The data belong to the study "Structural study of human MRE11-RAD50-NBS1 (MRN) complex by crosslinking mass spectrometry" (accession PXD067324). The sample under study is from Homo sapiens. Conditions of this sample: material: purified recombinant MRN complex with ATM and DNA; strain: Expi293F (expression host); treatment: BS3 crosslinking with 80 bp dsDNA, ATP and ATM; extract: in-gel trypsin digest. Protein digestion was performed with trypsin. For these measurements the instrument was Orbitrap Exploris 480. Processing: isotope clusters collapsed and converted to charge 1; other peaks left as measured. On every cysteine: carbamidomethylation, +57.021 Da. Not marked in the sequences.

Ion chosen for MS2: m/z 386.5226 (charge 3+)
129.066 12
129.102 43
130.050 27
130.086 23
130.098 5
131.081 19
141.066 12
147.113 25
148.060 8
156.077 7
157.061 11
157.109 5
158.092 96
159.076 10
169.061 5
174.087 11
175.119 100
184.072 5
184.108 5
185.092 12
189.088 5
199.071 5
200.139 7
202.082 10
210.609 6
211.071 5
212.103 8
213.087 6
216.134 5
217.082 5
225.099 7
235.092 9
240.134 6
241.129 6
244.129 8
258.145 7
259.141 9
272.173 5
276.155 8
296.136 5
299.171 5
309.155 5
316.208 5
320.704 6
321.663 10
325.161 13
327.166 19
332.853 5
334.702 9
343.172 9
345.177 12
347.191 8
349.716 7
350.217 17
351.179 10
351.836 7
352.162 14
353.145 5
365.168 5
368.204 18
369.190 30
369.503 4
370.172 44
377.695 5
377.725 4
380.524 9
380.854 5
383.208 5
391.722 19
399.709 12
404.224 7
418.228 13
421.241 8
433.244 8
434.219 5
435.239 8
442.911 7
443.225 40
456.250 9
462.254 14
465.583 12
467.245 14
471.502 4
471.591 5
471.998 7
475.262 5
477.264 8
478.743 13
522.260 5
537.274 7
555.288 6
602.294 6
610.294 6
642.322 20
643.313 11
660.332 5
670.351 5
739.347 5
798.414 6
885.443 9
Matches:
* NSASK(fo)SHAAEK (fairly high)
Formula: C46H76N16O19
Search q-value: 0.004
Measured neutral mass: 1156.546 Da
Order taken from the database: none
Fragment annotation: 147.113 is y1; 276.155 is y2; 347.191 is y3; 418.228 is y4; 555.288 is y5; 642.322 is y6; 321.663 is y6++; 798.414 is y7; 399.709 is y7++; 885.443 is y8; 443.225 is y8++; 478.743 is y9++; 522.260 is y10++; 202.082 is b2; 129.102 is y1-H2O; 130.086 is y1-NH3; 258.145 is y2-H2O; 537.274 is y5-H2O; 434.219 is y8-H2O++; 184.072 is b2-H2O; 174.087 is a2; 296.136 is int(SHA)